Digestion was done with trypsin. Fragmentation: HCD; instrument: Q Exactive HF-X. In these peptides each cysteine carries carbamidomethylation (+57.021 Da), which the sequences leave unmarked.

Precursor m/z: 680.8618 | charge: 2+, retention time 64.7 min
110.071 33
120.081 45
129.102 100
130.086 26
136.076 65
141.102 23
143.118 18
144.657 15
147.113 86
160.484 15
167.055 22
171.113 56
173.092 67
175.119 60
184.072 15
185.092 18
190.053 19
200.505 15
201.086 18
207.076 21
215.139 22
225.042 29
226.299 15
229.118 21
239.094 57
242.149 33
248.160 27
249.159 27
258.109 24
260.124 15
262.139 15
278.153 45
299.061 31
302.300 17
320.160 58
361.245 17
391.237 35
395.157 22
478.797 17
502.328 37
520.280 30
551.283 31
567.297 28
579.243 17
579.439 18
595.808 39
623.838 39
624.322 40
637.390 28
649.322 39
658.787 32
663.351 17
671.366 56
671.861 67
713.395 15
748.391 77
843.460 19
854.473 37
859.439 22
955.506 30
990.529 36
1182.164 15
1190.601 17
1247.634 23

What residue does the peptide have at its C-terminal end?
Lysine, K.

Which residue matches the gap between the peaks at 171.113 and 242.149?
Observed difference: 71.036. Matching residue: alanine (A). Residue mass: 71.037.

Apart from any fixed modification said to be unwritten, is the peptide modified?
Yes. To be listed: a diglycine remnant of ubiquitin on K5.

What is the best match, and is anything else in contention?
IGAEK[GG]VEELMK
Confidence in the match: 99%
Close rivals: none

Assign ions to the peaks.
129.102 y1-H2O, 130.086 y1-NH3, 143.118 a2, 147.113 y1, 171.113 b2, 242.149 b3, 258.109 GAE internal, 278.153 y2, 391.237 y3, 520.280 y4, 551.283 y8-H2O(2+), 595.808 y9(2+), 624.322 y10(2+), 649.322 y5, 671.861 precursor-H2O(2+), 748.391 y6, 990.529 y7, 1190.601 y9, 1247.634 y10

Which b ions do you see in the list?
b2 and b3.

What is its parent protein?
Elongation factor Tu (A0A0F7SMP1), residues 256 to 266.

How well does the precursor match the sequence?
Error in ppm: +1.6 (calculated m/z 680.8607).